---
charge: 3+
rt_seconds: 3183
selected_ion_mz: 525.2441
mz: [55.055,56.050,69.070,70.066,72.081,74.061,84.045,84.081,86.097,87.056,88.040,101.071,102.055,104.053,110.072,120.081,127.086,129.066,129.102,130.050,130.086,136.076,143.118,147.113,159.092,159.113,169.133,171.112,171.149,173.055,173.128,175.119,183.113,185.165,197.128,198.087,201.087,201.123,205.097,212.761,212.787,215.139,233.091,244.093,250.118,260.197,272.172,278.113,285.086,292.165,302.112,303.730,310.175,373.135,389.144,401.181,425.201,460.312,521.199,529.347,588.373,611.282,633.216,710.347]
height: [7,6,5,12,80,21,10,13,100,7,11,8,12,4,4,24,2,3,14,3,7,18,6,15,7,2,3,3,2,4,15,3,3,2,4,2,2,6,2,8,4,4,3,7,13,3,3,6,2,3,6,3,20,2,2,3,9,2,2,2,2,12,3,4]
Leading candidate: NYDGAEITVWDYK (0.99)
Modifications: none
Calculated mass: 1572.7096 Da
Precursor mass error: +0.5 ppm
Bond coverage: 7 of 12
From protein: Lipoprotein (FTRO_0060640, A0A3F3HAB5)
Protein's organism: Fructobacillus tropaeoli
Observed mass: 1572.710 Da
Residues the ladder does not order: N1-Y2, D3-A5, E6-T8
Fragment annotation: 147.113 -> y1 +K; 74.061 -> y1++; 310.175 -> y2 +Y; 425.201 -> y3 +D; 611.282 -> y4 +W; 710.347 -> y5 +V; 278.113 -> b2 +NY; 521.199 -> b5 +DGA; 129.102 -> y1-H2O; 130.086 -> y1-NH3; 292.165 -> y2-H2O; 633.216 -> b6-NH3; 87.056 -> a1; 250.118 -> a2; 101.071 -> int GA-CO; 129.066 -> int GA; 173.055 -> int DG; 173.128 -> int TV-CO; 183.113 -> int TV-H2O; 197.128 -> int IT-H2O; 201.087 -> int AE; 201.123 -> int TV; 215.139 -> int IT; 244.093 -> int DGA; 302.112 -> int WD; 373.135 -> int DGAE; 401.181 -> int VWD; 72.081 -> Imm-V; 84.045 -> Imm-E-H2O; 84.081 -> Imm-K-NH3; 86.097 -> Imm-L/I; 88.040 -> Imm-D; 102.055 -> Imm-E; 136.076 -> Imm-Y; 159.092 -> Imm-W

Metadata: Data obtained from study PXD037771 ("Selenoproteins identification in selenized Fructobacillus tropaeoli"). The biological source of the sample is Fructobacillus tropaeoli. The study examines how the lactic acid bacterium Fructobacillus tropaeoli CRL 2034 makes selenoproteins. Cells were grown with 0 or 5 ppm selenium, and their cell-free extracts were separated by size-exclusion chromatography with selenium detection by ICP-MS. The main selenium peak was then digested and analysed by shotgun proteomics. Experimental condition: strain: CRL 2034; material: cell-free extract; medium: MRSf; time: 24 h growth; extract: size-exclusion chromatography selenium peak fraction, trypsin digest. Cleaved with trypsin. The spectra come from Q Exactive HF, and fragmentation was by HCD.